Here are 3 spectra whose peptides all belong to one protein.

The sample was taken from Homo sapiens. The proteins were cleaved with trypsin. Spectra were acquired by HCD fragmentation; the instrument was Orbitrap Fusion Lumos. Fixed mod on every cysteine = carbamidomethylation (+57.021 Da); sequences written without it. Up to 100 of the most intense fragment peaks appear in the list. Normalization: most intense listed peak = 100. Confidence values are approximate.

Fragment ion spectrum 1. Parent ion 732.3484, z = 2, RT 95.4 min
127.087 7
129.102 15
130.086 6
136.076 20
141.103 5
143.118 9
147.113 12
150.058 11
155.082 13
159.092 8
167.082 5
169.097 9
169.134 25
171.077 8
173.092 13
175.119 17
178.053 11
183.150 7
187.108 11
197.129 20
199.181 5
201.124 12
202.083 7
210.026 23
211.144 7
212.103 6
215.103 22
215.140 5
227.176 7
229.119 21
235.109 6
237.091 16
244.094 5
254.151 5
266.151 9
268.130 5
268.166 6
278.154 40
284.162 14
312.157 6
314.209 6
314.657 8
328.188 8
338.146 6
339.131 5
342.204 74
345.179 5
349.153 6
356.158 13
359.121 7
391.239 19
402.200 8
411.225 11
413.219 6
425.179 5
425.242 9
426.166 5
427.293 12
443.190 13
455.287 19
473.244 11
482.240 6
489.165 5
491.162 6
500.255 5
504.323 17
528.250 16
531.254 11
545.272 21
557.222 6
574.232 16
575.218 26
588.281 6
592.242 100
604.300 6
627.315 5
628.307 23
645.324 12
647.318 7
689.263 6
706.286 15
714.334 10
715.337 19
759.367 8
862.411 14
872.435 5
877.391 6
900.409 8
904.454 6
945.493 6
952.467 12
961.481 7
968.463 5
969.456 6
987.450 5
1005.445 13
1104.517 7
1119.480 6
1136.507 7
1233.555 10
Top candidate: VDIPVSFNPGSNSM (confident)
Peak labels: y1 150.058; y2 237.091; y6 592.242; y7 706.286; y11 1136.507; b2 215.103; b3 328.188; b4 425.242; y6-H2O 574.232; y6-NH3 575.218; y7-NH3 689.263; y11-NH3 1119.480; a2 187.108; PVS-H2O internal 266.151; PVS internal 284.162; SFN internal 349.153; NPGS internal 356.158; PGSNS internal 443.190; PVSFN internal 545.272

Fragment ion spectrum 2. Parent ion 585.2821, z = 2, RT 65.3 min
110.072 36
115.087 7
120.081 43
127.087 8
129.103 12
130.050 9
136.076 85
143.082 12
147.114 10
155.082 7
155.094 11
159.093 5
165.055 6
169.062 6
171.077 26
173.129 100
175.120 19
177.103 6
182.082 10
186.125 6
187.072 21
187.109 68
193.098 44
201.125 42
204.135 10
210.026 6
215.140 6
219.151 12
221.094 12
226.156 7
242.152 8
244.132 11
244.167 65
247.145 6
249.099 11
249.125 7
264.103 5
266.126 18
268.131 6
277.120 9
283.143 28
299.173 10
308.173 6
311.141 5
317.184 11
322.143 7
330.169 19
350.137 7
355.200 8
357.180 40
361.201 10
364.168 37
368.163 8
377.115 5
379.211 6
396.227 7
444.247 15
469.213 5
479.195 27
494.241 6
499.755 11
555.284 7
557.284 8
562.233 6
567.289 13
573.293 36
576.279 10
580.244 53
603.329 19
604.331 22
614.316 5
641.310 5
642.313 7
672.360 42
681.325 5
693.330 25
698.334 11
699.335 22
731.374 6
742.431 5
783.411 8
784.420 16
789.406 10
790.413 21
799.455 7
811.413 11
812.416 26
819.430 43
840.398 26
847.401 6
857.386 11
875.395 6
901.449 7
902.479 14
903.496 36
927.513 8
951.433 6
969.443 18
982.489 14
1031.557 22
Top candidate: SLEFITN[Deamidated]CGK (confident)
Peak labels: y1 147.114; y2 204.135; y3 364.168; y4 479.195; y5 580.244; y6 693.330; y7 840.398; y8 969.443; b2 201.125; b3 330.169; y1-H2O 129.103; y2-H2O 186.125; y2-NH3 187.109; y5-H2O 562.233; y8-H2O 951.433; a2 173.129; prec-H2O++ 576.279; TN[Deamidated]C internal 377.115; imm(F) 120.081

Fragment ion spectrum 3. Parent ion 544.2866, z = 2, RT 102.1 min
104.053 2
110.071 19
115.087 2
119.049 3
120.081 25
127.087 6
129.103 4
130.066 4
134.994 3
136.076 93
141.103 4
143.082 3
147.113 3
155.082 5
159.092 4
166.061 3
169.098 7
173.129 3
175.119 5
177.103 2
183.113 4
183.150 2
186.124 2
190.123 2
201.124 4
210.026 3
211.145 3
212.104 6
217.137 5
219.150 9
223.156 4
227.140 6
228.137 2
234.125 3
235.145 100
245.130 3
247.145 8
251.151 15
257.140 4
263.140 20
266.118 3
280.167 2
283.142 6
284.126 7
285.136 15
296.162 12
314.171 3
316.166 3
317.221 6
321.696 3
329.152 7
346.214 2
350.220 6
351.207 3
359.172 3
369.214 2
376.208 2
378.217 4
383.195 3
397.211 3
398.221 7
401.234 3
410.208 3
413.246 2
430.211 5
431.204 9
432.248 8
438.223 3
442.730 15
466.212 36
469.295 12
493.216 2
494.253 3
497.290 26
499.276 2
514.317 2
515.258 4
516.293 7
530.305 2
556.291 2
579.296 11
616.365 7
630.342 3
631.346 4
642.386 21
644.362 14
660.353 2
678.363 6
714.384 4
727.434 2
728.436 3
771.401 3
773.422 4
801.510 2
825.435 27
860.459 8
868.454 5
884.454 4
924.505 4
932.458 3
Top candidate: YVFVIHFY (confident)
Peak labels: y2 329.152; y3 466.212; y4 579.296; y5 678.363; y6 825.435; y7 924.505; b2 263.140; b3 410.208; b2-H2O 245.130; a2 235.145; VF-CO internal 219.150; IH-CO internal 223.156; VF internal 247.145; IH internal 251.151; HF-CO internal 257.140; HF internal 285.136; VFV internal 346.214; VIH internal 350.220; IHF internal 398.221; FVIH internal 497.290; imm(H) 110.071; imm(F) 120.081; imm(Y) 136.076

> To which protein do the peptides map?
Laminin subunit alpha-3 (LAMA3, Q16787).